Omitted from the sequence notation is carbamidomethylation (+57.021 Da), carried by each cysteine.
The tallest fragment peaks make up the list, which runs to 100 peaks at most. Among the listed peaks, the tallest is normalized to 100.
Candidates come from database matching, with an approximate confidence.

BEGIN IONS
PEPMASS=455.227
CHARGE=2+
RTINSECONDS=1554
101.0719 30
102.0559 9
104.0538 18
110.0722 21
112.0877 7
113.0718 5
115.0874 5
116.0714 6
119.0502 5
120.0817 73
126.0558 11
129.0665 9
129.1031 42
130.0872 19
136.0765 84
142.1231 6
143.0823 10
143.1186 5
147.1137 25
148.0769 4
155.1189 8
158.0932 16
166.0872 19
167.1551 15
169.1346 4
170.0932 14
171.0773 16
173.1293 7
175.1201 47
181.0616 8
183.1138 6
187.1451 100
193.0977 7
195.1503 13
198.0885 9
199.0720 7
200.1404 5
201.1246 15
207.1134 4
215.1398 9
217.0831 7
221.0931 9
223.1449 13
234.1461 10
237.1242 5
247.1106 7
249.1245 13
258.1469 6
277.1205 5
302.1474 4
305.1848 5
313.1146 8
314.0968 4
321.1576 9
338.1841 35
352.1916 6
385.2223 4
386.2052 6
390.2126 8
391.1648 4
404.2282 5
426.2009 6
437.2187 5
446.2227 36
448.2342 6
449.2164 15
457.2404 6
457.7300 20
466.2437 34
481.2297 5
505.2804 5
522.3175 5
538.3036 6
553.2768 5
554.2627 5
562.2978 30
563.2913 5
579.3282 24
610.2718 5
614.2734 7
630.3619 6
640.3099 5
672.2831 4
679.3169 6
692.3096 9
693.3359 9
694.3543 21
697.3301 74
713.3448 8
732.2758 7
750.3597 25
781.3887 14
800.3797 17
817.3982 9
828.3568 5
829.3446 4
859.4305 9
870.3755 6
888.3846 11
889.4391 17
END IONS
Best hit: QSDLQYR - 0.99
Formula: C38H60N12O14
Monoisotopic mass: 908.4352 Da
Backbone bonds with an ion: 6 of 6
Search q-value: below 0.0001
From protein: Complex 1 LYR protein (CAALFM_C100370WA, A0A1D8PC68)
Protein positions: 62-68
Taxon: Candida albicans
Assignments:
m/z 136.0765: immonium Y
m/z 175.1201: y(1)
m/z 446.2227: precursor-H2O++
m/z 338.1841: y(2)
m/z 466.2437: y(3)
m/z 562.2978: y(4)-NH3
m/z 101.0719: a(1)
m/z 579.3282: y(4)
m/z 694.3543: y(5)
m/z 158.0932: y(1)-NH3
m/z 449.2164: y(3)-NH3
m/z 781.3887: y(6)
m/z 198.0885: b(2)-H2O
m/z 321.1576: y(2)-NH3
m/z 313.1146: b(3)-H2O
m/z 112.0877: immonium R-NH3
m/z 199.0720: b(2)-NH3
m/z 426.2009: b(4)-H2O
m/z 448.2342: y(3)-H2O
m/z 554.2627: b(5)-H2O
m/z 314.0968: b(3)-NH3

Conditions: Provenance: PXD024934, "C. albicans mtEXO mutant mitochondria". The sample was sourced from Candida albicans. Sample conditions: material: isolated mitochondria; extract: FASP trypsin digest. Protease used: trypsin. Mass spectrometer LTQ Orbitrap Elite, fragmentation HCD.